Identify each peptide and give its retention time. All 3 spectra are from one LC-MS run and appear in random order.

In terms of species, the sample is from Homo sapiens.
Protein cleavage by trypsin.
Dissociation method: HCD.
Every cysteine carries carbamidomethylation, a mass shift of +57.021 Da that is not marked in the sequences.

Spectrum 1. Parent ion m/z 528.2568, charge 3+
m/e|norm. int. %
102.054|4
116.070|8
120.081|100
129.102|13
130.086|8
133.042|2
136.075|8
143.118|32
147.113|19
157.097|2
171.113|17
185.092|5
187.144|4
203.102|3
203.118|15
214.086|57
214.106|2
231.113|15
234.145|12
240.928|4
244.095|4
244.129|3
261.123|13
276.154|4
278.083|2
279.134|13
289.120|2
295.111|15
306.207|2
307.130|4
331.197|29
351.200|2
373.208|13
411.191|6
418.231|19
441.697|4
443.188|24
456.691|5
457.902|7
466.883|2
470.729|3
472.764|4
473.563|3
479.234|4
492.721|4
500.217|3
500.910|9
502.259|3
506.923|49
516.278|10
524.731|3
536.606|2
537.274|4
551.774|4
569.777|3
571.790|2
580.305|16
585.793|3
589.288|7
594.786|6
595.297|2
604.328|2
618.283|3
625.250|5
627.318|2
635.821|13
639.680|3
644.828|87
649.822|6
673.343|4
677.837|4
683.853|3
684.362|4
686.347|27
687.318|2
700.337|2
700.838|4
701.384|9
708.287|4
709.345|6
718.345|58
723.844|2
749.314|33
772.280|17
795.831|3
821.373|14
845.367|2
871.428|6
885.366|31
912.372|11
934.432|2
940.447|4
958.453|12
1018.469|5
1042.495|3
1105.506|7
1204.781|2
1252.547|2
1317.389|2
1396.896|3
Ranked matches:
* FM(ox)EQSRSPSVSPSK (prob. 99%)
Labelled peaks: 147.113 -> y1, 234.145 -> y2, 331.197 -> y3, 418.231 -> y4, 604.328 -> y6, 701.384 -> y7, 351.200 -> y7^2, 472.764 -> y9^2, 516.278 -> y10^2, 580.305 -> y11^2, 644.828 -> y12^2, 718.345 -> y13^2, 479.234 -> y13^3, 295.111 -> b2, 441.697 -> b7^2, 1252.547 -> b11, 129.102 -> y1-18, 130.086 -> y1-17, 157.097 -> y3-18^2, 684.362 -> y7-17, 571.790 -> y11-17^2, 635.821 -> y12-18^2, 686.347 -> y13-64^2, 709.345 -> y13-18^2, 231.113 -> b2-64, 524.731 -> b9-18^2, 506.923 -> p-64^3, 185.092 -> internal-SP, 102.054 -> imm E, 120.081 -> imm F
Eluted at 17.2 min

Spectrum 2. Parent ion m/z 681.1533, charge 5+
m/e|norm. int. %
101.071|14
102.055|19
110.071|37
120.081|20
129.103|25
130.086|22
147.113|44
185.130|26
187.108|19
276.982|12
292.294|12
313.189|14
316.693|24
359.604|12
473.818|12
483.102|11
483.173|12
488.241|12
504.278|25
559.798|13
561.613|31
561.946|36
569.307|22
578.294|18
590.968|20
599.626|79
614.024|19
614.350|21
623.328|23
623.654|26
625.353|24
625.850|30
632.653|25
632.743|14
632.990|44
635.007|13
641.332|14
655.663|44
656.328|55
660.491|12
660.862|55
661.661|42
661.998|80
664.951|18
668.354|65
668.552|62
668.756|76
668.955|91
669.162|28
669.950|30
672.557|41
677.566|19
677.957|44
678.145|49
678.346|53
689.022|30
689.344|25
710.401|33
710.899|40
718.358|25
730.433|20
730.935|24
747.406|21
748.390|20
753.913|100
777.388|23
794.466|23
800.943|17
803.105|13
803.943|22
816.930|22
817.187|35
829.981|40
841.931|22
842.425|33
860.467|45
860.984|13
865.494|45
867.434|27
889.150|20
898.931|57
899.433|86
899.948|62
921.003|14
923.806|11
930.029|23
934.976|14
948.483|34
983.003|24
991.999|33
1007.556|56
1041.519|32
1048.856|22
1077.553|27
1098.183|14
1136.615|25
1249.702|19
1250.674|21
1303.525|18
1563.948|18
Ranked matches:
* HNQRPTFRQM(ox)QLENVSVALEFLDRESIK (prob. 99%)
Labelled peaks: 147.113 -> y1, 316.693 -> y5^2, 747.406 -> y6, 860.467 -> y7, 1007.556 -> y8, 504.278 -> y8^2, 1136.615 -> y9, 1249.702 -> y10, 625.353 -> y10^2, 660.862 -> y11^2, 710.401 -> y12^2, 753.913 -> y13^2, 923.806 -> y23^3, 777.388 -> b12^2, 561.613 -> b13^3, 898.931 -> b14^2, 599.626 -> b14^3, 948.483 -> b15^2, 632.653 -> b15^3, 991.999 -> b16^2, 661.661 -> b16^3, 1041.519 -> b17^2, 718.358 -> b18^3, 129.103 -> y1-18, 130.086 -> y1-17, 614.350 -> y5-18, 559.798 -> y9-18^2, 668.354 -> p-64^5, 101.071 -> imm Q, 102.055 -> imm E, 110.071 -> imm H, 120.081 -> imm F, 561.946 -> b13^3 13C, 625.850 -> y10^2 13C, 632.990 -> b15^3 13C, 661.998 -> b16^3 13C, 668.552 -> p-64^5 13C, 668.756 -> p-64^5 13C2, 668.955 -> p-64^5 13C3, 710.899 -> y12^2 13C, 899.433 -> b14^2 13C
Eluted at 50.1 min

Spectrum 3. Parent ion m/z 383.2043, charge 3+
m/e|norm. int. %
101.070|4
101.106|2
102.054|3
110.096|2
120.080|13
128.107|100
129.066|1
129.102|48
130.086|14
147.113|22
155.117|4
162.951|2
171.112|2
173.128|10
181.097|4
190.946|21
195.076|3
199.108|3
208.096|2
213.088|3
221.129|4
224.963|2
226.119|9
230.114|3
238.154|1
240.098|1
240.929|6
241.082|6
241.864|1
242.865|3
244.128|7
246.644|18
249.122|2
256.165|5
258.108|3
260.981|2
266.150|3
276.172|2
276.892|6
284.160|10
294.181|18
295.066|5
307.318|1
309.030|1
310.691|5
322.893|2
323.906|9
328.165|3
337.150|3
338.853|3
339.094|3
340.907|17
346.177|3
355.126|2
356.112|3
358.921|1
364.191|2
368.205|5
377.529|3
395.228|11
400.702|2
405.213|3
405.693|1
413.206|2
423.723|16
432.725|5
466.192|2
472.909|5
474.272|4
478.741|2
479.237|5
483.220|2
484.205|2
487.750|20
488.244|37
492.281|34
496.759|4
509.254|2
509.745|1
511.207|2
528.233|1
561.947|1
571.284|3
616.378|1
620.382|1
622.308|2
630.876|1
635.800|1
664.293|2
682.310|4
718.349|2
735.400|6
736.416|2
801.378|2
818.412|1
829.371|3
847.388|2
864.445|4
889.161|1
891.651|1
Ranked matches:
* (ac)-LQEDKPTFK (prob. 99%)
Labelled peaks: 147.113 -> y1, 294.181 -> y2, 395.228 -> y3, 492.281 -> y4, 246.644 -> y4^2, 310.691 -> y5^2, 735.400 -> y6, 368.205 -> y6^2, 864.445 -> y7, 432.725 -> y7^2, 496.759 -> y8^2, 284.160 -> b2, 413.206 -> b3, 528.233 -> b4, 129.102 -> y1-18, 130.086 -> y1-17, 276.172 -> y2-18, 474.272 -> y4-18, 423.723 -> y7-18^2, 487.750 -> y8-18^2, 488.244 -> y8-17^2, 266.150 -> b2-18, 511.207 -> b4-17, 128.107 -> a1, 256.165 -> a2, 377.529 -> p-17^3, 171.112 -> internal-PT-28, 181.097 -> internal-PT-18, 199.108 -> internal-PT, 221.129 -> internal-TF-28, 230.114 -> internal-QE-28, 240.098 -> internal-QE-18, 244.128 -> internal-DK, 249.122 -> internal-TF, 258.108 -> internal-QE, 328.165 -> internal-PTF-18, 346.177 -> internal-PTF, 101.070 -> imm Q, 101.106 -> imm K, 102.054 -> imm E, 120.080 -> imm F
Eluted at 26.1 min